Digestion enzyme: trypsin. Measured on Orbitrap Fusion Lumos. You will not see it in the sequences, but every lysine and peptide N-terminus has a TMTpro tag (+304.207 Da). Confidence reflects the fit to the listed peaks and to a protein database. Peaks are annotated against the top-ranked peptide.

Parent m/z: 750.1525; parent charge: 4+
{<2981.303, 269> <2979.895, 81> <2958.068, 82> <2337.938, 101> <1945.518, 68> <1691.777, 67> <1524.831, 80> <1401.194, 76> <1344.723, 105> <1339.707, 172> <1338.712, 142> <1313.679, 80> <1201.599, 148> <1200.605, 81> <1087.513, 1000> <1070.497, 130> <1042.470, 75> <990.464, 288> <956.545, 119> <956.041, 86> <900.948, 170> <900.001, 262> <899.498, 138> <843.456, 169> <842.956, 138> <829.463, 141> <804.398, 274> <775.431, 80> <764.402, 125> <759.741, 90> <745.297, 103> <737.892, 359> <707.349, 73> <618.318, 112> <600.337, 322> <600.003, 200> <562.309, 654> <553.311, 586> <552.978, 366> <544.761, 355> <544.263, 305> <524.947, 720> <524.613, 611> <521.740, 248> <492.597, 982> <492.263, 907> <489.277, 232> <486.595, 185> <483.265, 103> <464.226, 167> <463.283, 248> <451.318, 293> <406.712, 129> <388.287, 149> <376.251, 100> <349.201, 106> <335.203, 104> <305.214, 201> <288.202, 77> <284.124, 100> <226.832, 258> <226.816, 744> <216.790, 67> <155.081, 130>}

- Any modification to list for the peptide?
  No modifications to list.

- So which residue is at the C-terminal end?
  Arginine, R.

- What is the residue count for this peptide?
  It has 21 residues.

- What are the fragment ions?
  y(4) 489.277 | y(5) 618.318 | y(6) 804.398 | y(8) 990.464 | y(9) 1087.513 | y(9)++ 544.263 | y(10) 1200.605 | y(11) 1313.679 | b(1) 376.251 | b(2) 463.283 | b(4)++ 349.201 | b(5)++ 406.712 | b(6)++ 464.226 | b(7) 1042.470 | b(7)++ 521.740 | b(8)++ 737.892 | b(8)+++ 492.263 | b(9)+++ 524.613 | b(10)++ 842.956 | b(10)+++ 562.309 | b(11)++ 899.498 | b(11)+++ 600.003 | b(12)++ 956.041 | y(9)-NH3 1070.497 | internal PG 155.081 | internal PGE 284.124 | intact tag 305.214 | b(8)+++ iso1 492.597 | b(9)+++ iso1 524.947 | y(9)++ iso1 544.761 | b(11)+++ iso1 600.337 | b(10)++ iso1 843.456 | b(11)++ iso1 900.001 | b(12)++ iso1 956.545

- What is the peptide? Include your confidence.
  ASPHDDDKPILLPGEWEVNTR
Match confidence: 99%

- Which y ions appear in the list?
  y4, y5, y6, y8, y9, y10 and y11.

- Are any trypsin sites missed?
  No missed sites.

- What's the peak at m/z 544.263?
  The peak at m/z 544.263 is y(9)++: the last 9 residues (PGEWEVNTR), charge 2+.

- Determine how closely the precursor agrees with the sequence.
  Compared with the calculated m/z (750.1536), the error amounts to -1.5 ppm.